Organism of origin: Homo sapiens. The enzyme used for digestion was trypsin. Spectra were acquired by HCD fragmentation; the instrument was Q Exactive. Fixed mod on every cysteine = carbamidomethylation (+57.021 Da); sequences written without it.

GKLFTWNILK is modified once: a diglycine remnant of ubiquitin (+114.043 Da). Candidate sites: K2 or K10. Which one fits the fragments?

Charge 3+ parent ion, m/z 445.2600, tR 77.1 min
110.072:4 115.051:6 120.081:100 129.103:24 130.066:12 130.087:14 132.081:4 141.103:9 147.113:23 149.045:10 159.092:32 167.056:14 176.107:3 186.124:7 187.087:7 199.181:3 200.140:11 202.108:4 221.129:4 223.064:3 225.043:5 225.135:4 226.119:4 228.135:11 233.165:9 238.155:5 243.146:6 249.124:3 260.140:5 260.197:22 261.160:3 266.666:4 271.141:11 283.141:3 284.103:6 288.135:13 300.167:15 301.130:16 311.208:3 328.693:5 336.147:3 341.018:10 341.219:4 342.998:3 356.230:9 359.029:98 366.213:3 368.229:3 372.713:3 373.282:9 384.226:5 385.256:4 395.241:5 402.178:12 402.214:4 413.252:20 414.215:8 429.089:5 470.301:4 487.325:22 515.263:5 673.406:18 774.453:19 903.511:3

The modification is on K2: GK[GG]LFTWNILK. The ion evidence from y1 at 147.113, y2 at 260.197 and b3 at 413.252 matches a modified K2 and not a modification on K10.

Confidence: confident, 99%
Fragment matches: y1 (147.11), y2 (260.20), y3 (373.28), y4 (487.33), y5 (673.41), y6 (774.45), b2 (300.17), b3 (413.25), y1-H2O (129.10), y1-NH3 (130.09), y4-NH3 (470.30), y5-NH3++ (328.69), y7-H2O (903.51), b2-NH3 (283.14), b3-H2O (395.24), a3 (385.26), NI-CO internal (200.14), FT-CO internal (221.13), NI internal (228.14), LF-CO internal (233.17), FT internal (249.12), TW-CO internal (260.14), LF internal (261.16), TW internal (288.14), WN internal (301.13), NIL internal (341.22), K[GG]L internal (356.23), TWN internal (402.18), WNI internal (414.22), TWNI internal (515.26), Imm-F (120.08), Imm-W (159.09)